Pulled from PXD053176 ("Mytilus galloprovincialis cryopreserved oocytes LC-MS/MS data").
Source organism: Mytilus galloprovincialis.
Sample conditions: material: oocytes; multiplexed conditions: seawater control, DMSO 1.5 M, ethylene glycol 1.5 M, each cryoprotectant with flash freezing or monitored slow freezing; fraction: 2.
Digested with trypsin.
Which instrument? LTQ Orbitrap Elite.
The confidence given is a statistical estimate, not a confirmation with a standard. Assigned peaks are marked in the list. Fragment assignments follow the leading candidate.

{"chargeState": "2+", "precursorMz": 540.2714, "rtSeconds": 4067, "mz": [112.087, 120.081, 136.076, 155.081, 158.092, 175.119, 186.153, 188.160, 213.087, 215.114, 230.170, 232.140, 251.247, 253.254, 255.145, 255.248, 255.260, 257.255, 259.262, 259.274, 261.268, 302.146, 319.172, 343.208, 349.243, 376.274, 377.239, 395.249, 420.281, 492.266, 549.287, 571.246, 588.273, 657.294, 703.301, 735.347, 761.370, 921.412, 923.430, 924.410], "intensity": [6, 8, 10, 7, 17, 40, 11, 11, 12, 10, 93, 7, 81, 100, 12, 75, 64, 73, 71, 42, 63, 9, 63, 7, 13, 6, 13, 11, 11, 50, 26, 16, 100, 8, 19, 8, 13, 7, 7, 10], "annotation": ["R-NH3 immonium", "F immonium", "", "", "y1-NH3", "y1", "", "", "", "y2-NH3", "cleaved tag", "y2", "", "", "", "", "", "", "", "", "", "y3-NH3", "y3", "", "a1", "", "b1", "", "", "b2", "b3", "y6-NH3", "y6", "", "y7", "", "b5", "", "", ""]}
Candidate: (+229.16)-FN(+0.98)GPDSGR
Estimated probability: 99%
PTMs: a TMT 6/10/11-plex tag on the N-terminus and deamidation on N2; Explained intensity: 42%; Cleavages seen: 6 of 7; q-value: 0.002; Organism: Mytilus galloprovincialis